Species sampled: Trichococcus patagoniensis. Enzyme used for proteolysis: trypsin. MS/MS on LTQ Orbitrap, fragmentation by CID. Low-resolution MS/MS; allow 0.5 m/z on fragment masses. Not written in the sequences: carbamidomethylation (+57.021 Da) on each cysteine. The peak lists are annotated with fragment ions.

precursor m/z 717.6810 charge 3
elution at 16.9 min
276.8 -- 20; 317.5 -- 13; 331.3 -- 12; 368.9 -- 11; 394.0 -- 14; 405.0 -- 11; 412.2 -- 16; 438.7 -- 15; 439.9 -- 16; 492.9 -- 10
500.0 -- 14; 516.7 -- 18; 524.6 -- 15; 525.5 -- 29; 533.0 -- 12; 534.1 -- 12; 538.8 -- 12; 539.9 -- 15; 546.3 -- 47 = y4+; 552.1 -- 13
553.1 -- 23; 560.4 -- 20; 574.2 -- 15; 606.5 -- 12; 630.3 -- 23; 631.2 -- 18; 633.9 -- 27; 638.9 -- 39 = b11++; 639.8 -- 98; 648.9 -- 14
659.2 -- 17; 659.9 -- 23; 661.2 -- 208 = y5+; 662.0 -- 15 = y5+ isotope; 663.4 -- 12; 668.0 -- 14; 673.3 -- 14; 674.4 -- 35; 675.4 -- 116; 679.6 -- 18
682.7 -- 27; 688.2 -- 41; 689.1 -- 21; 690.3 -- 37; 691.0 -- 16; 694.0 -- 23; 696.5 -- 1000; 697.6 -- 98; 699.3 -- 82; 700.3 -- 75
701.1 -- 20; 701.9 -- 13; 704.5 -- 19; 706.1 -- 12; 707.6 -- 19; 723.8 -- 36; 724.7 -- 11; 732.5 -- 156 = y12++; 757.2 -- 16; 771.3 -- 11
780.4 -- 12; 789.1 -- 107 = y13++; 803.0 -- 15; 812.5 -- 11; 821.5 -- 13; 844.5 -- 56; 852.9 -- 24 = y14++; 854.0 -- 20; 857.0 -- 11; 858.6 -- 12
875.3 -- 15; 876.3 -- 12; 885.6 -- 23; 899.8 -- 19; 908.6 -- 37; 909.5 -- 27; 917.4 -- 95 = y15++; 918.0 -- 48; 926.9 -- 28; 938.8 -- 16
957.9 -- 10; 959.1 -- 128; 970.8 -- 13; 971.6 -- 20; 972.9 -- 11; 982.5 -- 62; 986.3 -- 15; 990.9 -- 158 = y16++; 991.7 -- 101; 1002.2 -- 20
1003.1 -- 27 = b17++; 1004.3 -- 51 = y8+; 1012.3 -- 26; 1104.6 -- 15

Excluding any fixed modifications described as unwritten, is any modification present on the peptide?
Affirmative: oxidation on M3 and oxidation on M8.

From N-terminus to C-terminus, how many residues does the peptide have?
Residue count: 18.

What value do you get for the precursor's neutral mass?
M = (m/z − 1.00728) × 3 = 2150.021 Da.

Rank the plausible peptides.
AVM[Oxidation]EQLGM[Oxidation]RVEVDDRNEK (99%)

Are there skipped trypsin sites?
Yes, 2; the enzyme did not cut after R9 and R15.